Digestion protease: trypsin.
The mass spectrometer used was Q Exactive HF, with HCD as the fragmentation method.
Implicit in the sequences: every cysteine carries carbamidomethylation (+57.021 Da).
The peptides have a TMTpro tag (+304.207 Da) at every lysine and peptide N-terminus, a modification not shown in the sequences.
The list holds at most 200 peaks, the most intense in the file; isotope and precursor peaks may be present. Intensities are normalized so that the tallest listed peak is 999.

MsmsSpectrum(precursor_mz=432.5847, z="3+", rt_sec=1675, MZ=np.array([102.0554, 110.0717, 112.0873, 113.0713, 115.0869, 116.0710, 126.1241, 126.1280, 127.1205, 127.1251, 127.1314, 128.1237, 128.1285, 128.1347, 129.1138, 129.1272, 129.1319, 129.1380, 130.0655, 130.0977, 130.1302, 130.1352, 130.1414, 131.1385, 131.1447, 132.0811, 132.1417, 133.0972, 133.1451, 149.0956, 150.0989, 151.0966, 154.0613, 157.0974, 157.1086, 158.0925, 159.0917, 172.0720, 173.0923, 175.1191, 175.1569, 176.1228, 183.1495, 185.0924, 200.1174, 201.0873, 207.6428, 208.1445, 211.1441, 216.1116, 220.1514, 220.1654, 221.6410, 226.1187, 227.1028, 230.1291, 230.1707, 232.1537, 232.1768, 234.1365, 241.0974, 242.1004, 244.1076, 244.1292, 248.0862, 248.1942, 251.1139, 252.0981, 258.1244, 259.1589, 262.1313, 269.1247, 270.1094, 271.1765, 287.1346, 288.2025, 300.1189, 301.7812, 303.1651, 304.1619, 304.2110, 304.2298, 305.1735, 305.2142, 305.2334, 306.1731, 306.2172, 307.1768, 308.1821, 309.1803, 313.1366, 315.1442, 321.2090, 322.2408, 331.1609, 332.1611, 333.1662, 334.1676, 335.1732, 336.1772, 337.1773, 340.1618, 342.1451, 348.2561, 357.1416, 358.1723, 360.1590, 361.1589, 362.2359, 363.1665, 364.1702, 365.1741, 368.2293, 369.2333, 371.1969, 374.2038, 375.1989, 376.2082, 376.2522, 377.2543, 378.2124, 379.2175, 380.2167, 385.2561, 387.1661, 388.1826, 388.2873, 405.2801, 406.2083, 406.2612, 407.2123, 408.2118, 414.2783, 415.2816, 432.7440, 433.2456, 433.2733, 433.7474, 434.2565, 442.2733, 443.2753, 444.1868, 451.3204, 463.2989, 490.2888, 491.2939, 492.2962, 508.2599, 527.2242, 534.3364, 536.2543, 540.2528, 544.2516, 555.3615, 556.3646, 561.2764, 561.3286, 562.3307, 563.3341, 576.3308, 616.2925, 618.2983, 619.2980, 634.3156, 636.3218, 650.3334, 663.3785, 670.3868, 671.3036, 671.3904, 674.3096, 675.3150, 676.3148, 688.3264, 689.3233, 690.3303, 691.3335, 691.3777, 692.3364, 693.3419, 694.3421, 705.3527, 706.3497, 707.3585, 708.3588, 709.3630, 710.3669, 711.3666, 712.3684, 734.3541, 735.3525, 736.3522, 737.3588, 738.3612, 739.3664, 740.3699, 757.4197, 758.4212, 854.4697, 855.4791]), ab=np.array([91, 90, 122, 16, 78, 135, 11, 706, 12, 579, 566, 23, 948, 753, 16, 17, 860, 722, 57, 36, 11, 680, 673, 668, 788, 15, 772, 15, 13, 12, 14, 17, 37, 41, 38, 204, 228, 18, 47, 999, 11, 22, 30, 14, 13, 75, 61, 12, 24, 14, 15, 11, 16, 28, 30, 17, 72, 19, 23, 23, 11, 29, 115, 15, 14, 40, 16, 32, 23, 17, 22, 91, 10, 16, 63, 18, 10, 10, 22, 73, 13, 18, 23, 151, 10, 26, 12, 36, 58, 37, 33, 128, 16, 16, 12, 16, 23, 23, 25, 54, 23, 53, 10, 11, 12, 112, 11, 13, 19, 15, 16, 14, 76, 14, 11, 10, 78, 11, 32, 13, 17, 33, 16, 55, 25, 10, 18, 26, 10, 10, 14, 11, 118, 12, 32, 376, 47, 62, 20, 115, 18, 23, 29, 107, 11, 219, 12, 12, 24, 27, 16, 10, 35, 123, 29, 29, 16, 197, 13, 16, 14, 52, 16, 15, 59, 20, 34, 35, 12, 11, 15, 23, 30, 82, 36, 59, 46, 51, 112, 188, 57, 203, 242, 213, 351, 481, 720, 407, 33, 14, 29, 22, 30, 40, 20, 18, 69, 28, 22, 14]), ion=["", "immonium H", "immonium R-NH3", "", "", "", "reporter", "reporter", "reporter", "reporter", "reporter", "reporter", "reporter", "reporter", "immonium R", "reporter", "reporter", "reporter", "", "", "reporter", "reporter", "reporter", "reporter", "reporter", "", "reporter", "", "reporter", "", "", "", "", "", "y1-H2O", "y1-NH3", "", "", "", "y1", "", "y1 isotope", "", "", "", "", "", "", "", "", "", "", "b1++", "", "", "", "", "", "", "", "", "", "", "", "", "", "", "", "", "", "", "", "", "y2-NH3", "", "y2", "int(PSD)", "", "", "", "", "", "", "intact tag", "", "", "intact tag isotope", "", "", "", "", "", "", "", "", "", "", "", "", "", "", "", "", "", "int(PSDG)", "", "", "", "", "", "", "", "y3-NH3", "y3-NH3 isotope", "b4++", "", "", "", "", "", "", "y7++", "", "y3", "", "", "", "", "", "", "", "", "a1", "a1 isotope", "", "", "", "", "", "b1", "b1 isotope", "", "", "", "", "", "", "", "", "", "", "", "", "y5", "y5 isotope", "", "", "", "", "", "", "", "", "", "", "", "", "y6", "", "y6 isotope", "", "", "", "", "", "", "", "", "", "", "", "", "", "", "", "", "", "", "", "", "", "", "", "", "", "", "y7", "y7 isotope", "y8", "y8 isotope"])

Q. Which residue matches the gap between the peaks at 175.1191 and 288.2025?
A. It works out to 113.0834, which fits leucine or isoleucine (L/I) (residue mass 113.0841).

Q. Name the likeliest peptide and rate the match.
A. HPSDGIPLR
Reliability: confident
Close rivals: -

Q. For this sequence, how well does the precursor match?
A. The error is +0.3 ppm, given a calculated m/z of 432.5846.

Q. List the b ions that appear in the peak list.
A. b1 and b4.

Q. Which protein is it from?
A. (thale cress) hypothetical protein (AXX17_At3g09720, A0A384KII4), residues 59 to 67; it is shared, with other genes numbering 1.

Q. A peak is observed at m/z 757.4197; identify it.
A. Identity of m/z 757.4197: y7 - the last 7 residues (SDGIPLR), charge 1+.